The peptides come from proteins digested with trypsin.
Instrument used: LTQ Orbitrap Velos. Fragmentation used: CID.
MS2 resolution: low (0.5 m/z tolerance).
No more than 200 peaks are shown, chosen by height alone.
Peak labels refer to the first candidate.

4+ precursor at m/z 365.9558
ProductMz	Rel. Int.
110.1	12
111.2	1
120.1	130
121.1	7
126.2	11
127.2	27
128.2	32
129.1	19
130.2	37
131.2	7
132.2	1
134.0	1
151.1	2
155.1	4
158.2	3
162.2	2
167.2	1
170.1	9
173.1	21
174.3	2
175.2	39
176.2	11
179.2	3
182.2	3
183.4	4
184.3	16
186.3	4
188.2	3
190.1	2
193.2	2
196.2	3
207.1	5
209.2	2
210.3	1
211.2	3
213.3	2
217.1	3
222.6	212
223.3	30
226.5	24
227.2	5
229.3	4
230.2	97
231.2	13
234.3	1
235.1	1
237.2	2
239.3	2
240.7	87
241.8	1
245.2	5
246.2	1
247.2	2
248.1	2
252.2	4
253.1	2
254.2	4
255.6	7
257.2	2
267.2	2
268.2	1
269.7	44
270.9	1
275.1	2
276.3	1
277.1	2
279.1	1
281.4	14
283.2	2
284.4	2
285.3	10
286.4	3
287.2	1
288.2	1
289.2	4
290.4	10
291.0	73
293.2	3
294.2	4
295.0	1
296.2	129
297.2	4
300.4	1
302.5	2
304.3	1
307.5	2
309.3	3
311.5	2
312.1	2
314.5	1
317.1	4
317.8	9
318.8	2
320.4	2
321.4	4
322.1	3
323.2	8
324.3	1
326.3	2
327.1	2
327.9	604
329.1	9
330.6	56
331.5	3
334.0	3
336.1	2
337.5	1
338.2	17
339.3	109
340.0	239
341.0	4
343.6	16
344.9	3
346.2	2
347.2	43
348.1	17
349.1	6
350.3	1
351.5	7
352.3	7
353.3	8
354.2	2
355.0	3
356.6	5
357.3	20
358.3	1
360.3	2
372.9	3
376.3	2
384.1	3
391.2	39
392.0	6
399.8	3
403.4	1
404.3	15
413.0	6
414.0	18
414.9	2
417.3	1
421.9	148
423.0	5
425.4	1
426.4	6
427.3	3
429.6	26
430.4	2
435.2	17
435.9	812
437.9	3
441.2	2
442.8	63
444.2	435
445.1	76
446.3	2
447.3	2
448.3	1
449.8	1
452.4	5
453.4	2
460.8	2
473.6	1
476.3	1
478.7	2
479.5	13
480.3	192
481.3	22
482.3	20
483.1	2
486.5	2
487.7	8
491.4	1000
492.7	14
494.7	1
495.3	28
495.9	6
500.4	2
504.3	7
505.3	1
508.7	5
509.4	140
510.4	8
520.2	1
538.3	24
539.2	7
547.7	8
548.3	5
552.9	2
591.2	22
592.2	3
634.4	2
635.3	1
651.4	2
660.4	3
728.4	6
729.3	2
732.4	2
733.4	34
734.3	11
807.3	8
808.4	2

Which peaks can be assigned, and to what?
ion	m/z
y9²⁺	491.4
b6²⁺	435.9
y9³⁺	327.9
y4	444.2
b7³⁺	340.0
y4²⁺	222.6
b2	480.3
b7²⁺	509.4
imm. F	120.1
y5²⁺	296.2
a1	339.3
b2²⁺	240.7
y4+i	445.1
y8²⁺	442.8
y3	347.2
y1	175.2
b5	733.4
b2+i	481.3
y5	591.2
b5+i	734.3
y5+i	592.2

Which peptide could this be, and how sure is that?
(tmt)-HLPGVHFPGDR, probability 99%

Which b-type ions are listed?
b2, b5, b6 and b7.

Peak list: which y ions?
y1, y3, y4, y5, y8 and y9.

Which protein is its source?
Protein O-mannosyl-transferase TMEM260 (Tmem260, Q8BMD6), residues 476 to 486.

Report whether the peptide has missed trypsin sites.
Count: 0.